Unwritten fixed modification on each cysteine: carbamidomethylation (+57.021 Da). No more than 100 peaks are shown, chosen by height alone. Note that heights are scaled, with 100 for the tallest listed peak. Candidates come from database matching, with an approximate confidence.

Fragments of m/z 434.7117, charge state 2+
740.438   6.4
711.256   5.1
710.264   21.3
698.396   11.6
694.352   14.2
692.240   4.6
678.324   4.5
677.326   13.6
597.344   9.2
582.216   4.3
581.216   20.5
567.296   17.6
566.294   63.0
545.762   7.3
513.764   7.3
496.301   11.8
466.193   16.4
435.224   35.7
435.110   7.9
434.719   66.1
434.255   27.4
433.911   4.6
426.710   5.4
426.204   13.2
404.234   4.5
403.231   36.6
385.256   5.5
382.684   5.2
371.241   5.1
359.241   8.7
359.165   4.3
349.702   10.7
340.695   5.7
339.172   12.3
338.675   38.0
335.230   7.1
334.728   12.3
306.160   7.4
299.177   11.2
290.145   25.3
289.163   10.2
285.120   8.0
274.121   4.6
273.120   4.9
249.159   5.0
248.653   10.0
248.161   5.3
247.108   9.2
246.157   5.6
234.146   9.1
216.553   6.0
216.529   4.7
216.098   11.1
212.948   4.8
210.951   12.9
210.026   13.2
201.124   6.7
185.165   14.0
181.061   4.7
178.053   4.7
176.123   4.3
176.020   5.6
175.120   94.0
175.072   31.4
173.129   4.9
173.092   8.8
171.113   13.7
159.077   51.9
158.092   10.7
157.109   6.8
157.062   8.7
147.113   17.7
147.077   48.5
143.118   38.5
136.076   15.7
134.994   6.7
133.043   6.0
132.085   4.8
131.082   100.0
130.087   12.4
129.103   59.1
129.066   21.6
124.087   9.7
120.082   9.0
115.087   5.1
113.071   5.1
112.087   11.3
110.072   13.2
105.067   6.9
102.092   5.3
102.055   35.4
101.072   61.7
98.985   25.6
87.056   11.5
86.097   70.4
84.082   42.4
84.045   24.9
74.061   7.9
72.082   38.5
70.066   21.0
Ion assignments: 84.045 -> Imm-Q-17, 86.097 -> Imm-L/I, 101.072 -> Imm-Q, 112.087 -> Imm-R-17, 136.076 -> Imm-Y, 147.077 -> a2, 157.062 -> b2-18, 157.109 -> y1-18, 158.092 -> y1-17, 175.072 -> b2, 175.120 -> y1, 176.123 -> y1 isotope, 273.120 -> y2-17, 285.120 -> b3-18, 290.145 -> y2, 338.675 -> y5-18^2, 339.172 -> y5-17^2, 382.684 -> y6-17^2, 403.231 -> y3, 404.234 -> y3 isotope, 426.204 -> p-17^2, 426.710 -> p-17^2 isotope, 466.193 -> b4, 566.294 -> y4, 567.296 -> y4 isotope, 677.326 -> y5-17, 678.324 -> y5-17 isotope, 694.352 -> y5
Assignment: SSQYLDR, near certain, 99%
Error: +0.2 ppm; Share of listed intensity explained: 39%; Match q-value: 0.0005; Protein: Uncharacterized protein (Esi_0161_0022, D7FLT4); Protein positions: 35-41; Species: Ectocarpus siliculosus; Stretches of unproven order: none

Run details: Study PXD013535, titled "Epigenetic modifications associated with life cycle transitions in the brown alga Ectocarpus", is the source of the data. Sample organism: Ectocarpus siliculosus. The sample: strain: Ec32; material: histones from isolated nuclei; extract: acid-extracted histones, SDS-PAGE gel band, protease digest. Proteolysis: trypsin. Mass spectrometer: Q Exactive HF-X. Fragmentation method: HCD.